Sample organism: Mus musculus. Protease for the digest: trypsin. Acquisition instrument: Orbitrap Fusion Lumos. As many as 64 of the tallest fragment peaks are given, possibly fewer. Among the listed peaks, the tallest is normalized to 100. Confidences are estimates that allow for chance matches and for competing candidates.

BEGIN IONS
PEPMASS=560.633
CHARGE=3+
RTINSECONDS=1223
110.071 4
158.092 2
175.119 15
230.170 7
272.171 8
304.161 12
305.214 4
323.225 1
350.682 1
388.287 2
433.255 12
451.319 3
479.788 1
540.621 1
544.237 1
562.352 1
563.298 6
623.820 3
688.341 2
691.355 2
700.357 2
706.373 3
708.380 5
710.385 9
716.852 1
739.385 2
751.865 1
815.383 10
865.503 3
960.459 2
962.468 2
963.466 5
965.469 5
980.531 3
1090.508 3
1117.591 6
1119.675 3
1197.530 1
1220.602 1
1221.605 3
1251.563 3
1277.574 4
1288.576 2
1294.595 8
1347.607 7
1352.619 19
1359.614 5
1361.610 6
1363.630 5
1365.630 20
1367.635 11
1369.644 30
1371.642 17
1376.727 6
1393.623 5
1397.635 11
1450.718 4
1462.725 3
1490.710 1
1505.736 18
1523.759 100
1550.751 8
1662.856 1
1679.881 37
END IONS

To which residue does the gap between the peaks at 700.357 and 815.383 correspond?
The interval measures 115.026 and matches aspartate (D), residue mass 115.027.

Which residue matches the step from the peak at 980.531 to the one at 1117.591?
The spacing of 137.060 matches histidine (H), whose residue mass is 137.059.

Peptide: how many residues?
The peptide has 8 residues.

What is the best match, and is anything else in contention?
(+304.21)-EEHDK(+304.21)EER
Reliability: 99%

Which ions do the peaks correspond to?
1679.881 precursor
175.119 y1
433.255 y4++
304.161 y2
815.383 b4
563.298 b2
1117.591 y6
1376.727 b6
305.214 whole tag
110.071 immonium H
980.531 y5
623.820 y7++
865.503 y4
700.357 b3
158.092 y1-NH3
350.682 b3++

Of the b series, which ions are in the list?
b2, b3, b4 and b6.

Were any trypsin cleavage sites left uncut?
1 altogether: after K5.